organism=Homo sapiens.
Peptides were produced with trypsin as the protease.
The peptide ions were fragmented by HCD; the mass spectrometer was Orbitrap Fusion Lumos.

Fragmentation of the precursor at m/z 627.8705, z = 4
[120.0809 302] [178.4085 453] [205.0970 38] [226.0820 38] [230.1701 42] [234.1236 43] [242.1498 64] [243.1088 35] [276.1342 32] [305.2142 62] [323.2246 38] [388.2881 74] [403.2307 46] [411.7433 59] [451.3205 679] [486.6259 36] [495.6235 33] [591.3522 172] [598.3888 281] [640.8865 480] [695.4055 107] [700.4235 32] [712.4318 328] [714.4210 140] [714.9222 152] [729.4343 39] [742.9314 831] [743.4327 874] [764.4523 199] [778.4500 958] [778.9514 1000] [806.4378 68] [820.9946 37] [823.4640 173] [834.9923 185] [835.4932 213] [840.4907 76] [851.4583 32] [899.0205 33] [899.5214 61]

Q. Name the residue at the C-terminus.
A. Lysine, written K.

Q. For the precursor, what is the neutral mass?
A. 2507.453 Da, from (m/z − 1.00728) × 4.

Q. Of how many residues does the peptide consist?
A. It contains 18 residues.

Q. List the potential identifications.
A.
1. [TMTpro]-ALRPPTSPGVFGALQNFK[TMTpro] (firm, 99%)

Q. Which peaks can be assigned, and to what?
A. 120.0809 = F immonium, 205.0970 = internal FG, 242.1498 = internal LQ, 243.1088 = internal QN, 276.1342 = internal FGA, 305.2142 = intact tag, 323.2246 = b3++, 451.3205 = y1+, 591.3522 = b9++, 598.3888 = y2+, 640.8865 = b10++, 695.4055 = y3-NH3+, 712.4318 = y3+, 714.4210 = b11++, 714.9222 = b11++ 13C, 742.9314 = b12++, 743.4327 = b12++ 13C, 778.4500 = b13++, 778.9514 = b13++ 13C, 823.4640 = y4-NH3+, 834.9923 = b14++, 835.4932 = b14++ 13C, 840.4907 = y4+, 899.0205 = b15++, 899.5214 = b15++ 13C

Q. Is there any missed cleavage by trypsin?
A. The peptide contains none.